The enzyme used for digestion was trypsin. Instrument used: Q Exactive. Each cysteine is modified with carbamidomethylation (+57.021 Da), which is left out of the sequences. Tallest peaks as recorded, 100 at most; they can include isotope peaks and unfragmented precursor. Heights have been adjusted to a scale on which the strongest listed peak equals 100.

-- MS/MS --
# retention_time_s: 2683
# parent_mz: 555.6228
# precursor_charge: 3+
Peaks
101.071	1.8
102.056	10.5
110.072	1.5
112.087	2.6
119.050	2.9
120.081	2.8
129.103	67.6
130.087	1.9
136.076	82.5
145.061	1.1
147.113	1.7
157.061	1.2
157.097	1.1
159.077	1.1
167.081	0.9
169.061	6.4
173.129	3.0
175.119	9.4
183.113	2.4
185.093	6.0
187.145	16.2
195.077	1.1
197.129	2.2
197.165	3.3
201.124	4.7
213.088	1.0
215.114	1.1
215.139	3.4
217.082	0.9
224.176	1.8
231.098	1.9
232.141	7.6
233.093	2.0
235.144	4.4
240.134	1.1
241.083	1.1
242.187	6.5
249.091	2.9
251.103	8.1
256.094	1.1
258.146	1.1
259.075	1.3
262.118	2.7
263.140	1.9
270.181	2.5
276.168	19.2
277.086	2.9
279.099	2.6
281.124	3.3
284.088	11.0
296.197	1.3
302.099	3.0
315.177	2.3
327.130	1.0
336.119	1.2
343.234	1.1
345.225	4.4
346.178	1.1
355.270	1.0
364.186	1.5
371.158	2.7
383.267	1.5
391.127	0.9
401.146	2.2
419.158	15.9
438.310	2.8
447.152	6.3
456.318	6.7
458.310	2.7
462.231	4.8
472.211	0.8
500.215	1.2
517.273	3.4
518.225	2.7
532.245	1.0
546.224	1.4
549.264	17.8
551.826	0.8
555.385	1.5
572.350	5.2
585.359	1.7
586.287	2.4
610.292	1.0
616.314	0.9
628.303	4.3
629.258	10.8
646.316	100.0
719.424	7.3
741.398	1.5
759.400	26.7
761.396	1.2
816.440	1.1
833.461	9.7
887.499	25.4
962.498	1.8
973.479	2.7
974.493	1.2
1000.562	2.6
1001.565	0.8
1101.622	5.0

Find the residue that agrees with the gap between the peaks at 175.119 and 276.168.
A gap of 101.049 fits threonine (T), residue mass 101.048.

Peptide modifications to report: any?
No, none.

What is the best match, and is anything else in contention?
{"EGDYVTIKLPSGETR": "near certain"}

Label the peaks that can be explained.
102.06 = a1 | 112.09 = imm R-NH3 | 136.08 = imm Y | 145.06 = SG internal | 157.10 = PS-CO internal | 159.08 = a2 | 167.08 = PS-H2O internal | 169.06 = b2-H2O | 173.13 = VT-CO internal | 175.12 = y1 | 183.11 = VT-H2O internal | 185.09 = PS internal | 187.15 = TI-CO internal | 197.13 = TI-H2O internal | 201.12 = VT internal | 213.09 = ET-H2O internal | 215.14 = TI internal | 231.10 = ET internal | 235.14 = YV-CO internal | 242.19 = IK internal | 251.10 = DY-CO internal | 263.14 = YV internal | 276.17 = y2 | 279.10 = DY internal | 284.09 = b3-H2O | 302.10 = b3 | 336.12 = GDY internal | 343.23 = TIK internal | 346.18 = YVT-H2O internal | 355.27 = IKL internal | 364.19 = YVT internal | 371.16 = PSGE internal | 447.15 = b4-H2O | 456.32 = TIKL internal | 462.23 = y4 | 546.22 = b5-H2O | 549.26 = y5 | 628.30 = y6-H2O | 646.32 = y6 | 759.40 = y7 | 887.50 = y8 | 1101.62 = y10
Further peaks fit a co-eluting peptide: M[Oxidation]ENFNLIGR (2+, m/z 555.27): 232.14 = y2 | 277.09 = b2 | 345.23 = y3 | 391.13 = b3 | 458.31 = y4 | 572.35 = y5 | 719.42 = y6 | 833.46 = y7